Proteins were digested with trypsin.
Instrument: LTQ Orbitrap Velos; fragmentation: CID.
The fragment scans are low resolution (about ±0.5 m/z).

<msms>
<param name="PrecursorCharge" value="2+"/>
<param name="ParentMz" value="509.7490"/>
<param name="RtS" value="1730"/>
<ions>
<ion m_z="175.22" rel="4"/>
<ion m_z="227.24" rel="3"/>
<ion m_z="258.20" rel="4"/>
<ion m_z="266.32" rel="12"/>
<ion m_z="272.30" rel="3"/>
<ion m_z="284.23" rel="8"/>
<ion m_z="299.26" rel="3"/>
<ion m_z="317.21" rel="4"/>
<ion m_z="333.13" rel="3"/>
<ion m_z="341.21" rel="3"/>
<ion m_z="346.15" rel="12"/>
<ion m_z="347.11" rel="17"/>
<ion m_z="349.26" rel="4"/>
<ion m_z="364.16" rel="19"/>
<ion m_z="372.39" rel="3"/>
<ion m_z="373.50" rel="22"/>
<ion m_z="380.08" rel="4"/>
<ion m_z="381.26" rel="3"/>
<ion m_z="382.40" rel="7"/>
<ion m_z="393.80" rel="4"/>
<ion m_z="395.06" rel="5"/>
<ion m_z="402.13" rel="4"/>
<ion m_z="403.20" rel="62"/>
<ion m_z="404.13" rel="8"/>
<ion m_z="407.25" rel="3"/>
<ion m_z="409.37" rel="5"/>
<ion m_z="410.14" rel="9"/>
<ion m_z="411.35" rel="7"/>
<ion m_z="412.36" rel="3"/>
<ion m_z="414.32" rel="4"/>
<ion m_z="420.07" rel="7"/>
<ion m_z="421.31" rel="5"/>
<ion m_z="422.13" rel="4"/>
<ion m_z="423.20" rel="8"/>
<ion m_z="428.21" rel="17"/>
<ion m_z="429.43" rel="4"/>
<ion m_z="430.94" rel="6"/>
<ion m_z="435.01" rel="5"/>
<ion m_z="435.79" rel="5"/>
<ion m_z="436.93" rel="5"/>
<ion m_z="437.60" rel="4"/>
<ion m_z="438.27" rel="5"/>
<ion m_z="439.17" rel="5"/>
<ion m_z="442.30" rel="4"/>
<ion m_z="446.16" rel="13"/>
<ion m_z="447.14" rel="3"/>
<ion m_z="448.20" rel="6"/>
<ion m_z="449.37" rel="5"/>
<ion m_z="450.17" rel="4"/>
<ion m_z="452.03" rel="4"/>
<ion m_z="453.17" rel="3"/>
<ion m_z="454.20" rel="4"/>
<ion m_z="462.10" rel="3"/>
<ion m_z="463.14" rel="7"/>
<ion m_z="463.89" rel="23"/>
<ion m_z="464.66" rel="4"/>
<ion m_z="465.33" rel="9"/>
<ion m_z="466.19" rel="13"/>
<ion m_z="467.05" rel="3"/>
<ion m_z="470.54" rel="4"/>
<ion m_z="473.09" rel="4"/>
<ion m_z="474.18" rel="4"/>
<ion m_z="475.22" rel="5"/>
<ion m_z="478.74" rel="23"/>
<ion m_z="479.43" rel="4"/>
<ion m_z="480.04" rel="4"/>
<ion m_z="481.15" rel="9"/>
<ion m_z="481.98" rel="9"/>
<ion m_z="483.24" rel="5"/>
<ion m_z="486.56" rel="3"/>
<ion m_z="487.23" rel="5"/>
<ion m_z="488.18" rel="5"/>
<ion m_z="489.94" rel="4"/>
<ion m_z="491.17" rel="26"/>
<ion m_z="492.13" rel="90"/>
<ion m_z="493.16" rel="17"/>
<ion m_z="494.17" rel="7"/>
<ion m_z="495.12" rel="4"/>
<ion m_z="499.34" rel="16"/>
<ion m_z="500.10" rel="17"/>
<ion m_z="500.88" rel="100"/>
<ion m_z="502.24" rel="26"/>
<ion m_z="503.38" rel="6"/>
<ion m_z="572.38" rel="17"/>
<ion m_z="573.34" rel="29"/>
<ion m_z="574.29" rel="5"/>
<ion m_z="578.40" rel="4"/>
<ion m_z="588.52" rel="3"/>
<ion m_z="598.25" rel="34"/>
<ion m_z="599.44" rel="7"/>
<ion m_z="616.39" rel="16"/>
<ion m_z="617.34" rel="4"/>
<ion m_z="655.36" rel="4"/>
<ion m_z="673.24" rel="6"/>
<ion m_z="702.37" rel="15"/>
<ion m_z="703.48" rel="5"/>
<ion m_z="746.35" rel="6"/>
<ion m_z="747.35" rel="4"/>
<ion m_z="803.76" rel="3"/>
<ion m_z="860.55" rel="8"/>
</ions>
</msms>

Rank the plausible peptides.
GTGTEAVGGNR
Assignment confidence: high

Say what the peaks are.
y3 at 346.15, y4 at 403.20, y5 at 502.24, y6 at 573.34, y7 at 702.37, y9 at 860.55, y10^2 at 481.15, b4 at 317.21, b5 at 446.16, b7 at 616.39, b8 at 673.24, b5-H2O at 428.21, b7-H2O at 598.25, b8-H2O at 655.36, p-H2O^2 at 500.88, y4 isotope at 404.13, b5 isotope at 447.14, y5 isotope at 503.38, y6 isotope at 574.29, b7-H2O isotope at 599.44, b7 isotope at 617.34, y7 isotope at 703.48

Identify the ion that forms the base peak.
m/z 500.88 is due to p-H2O^2, that is, the whole peptide after loss of water.

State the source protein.
Outer membrane protein beta-barrel domain-containing protein (MXAN_2562, Q1D992), residues 178 to 188.

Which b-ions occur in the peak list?
b4, b5, b7 and b8.